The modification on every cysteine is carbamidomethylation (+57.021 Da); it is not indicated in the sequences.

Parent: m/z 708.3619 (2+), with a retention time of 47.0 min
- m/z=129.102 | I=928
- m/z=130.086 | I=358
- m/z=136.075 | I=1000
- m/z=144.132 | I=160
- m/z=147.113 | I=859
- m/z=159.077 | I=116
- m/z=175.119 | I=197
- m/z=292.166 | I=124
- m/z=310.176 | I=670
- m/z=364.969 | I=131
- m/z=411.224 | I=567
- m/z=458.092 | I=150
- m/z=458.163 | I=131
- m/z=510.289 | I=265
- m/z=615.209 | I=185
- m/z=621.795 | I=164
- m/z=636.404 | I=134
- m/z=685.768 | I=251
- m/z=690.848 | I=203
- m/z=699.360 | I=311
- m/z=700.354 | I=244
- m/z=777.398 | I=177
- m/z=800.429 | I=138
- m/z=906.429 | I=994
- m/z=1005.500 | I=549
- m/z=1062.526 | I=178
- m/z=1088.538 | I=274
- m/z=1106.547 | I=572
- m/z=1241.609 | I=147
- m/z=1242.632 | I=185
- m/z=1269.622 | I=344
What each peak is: {"129.102": "y1-H2O", "130.086": "y1-NH3", "136.075": "imm Y", "147.113": "y1", "292.166": "y2-H2O", "310.176": "y2", "411.224": "y3", "510.289": "y4", "699.360": "precursor-H2O²⁺", "906.429": "b7", "1005.500": "b8", "1088.538": "b9-H2O", "1106.547": "b9", "1241.609": "a10", "1269.622": "b10"}
Possible sequences:
1. YNRETLEVTYK (prob. 99%)
Modified residues: none | Chemical formula: C63H98N16O21 | Monoisotopic mass: 1414.7092 Da | Explained intensity: 74% | Bonds covered: 4 of 10 | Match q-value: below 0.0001 | Neutral mass: 1414.709 Da | Order not fixed by the main ion series: Y1-E7

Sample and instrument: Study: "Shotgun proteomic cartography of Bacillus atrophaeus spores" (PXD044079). Sample species: Bacillus atrophaeus ATCC 9372. Conditions of this sample: strain: ATCC 9372; material: spores; extract: SDS-PAGE single band, trypsin digest. Protease: trypsin. Note that the instrument was Q Exactive HF.